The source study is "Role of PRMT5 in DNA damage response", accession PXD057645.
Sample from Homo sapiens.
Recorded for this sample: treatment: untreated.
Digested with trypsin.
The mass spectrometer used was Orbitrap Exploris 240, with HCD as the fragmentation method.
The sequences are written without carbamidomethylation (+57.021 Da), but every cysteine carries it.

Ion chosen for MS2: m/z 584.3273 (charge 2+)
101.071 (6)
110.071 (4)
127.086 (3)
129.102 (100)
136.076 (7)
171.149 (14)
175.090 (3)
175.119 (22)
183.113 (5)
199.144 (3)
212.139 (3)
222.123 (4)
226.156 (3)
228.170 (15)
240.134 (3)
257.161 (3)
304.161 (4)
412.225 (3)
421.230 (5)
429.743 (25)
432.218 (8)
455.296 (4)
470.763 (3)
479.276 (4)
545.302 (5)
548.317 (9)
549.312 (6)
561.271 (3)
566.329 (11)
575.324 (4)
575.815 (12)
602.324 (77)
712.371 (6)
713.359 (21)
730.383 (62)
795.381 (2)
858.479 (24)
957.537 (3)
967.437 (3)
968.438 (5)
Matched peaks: 101.07 -> immonium Q | 171.15 -> int. VV-CO | 175.12 -> y1 | 183.11 -> a2 | 199.14 -> int. VV | 228.17 -> int. VK | 257.16 -> int. KQ | 304.16 -> y2 | 421.23 -> y7-NH3(2+) | 429.74 -> y7(2+) | 432.22 -> y3 | 455.30 -> int. VVKQ | 470.76 -> y8-NH3(2+) | 479.28 -> y8(2+) | 545.30 -> y4 | 548.32 -> b5-H2O | 566.33 -> b5 | 575.32 -> precursor-H2O(2+) | 575.82 -> precursor-NH3(2+) | 602.32 -> y5 | 712.37 -> y6-H2O | 713.36 -> y6-NH3 | 730.38 -> y6 | 858.48 -> y7 | 957.54 -> y8
Shortlist:
* (pyro)-QVVKQGLQER (99%)
Mods: cyclisation to pyroglutamate on the N-terminus; Chemical formula: C50H86N16O16; Theoretical neutral mass: 1166.6408 Da; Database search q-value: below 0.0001; Observed mass: 1166.640 Da; Stretches of unproven order: Q1-V2